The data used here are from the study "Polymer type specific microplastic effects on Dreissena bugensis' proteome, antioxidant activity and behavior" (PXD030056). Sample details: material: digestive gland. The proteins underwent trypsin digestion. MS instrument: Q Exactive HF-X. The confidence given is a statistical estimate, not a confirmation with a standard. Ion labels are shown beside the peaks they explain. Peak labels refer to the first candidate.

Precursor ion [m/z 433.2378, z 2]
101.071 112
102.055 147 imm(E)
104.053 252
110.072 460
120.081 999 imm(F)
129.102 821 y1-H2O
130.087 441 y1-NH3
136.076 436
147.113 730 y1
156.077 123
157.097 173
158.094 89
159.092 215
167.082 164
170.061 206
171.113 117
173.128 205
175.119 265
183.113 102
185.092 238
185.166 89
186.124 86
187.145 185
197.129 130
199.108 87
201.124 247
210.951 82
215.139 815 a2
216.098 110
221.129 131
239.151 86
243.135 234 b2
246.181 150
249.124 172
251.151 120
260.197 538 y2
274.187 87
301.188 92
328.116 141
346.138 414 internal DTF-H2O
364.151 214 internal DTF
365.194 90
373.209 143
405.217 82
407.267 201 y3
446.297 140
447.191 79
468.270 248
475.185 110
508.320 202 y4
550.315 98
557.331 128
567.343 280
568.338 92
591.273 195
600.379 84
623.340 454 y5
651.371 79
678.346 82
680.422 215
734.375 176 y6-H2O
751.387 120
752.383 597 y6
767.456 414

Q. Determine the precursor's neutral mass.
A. 864.461 Da; that is (m/z − 1.00728) times 2.

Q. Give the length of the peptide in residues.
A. Residue count: 7.

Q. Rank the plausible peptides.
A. LEDTFLK
Estimated confidence: almost certain, 98%
Other contenders: none

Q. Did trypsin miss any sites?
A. No missed cleavages.

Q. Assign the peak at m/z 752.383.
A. At m/z 752.383 the ion is y6, which denotes the last 6 residues (EDTFLK), charge 1+.

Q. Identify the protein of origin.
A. Neutral ceramidase (DPMN_035704, A0A9D4RM88, Dreissena polymorpha), residues 606 to 612; it is shared, with other genes numbering 2.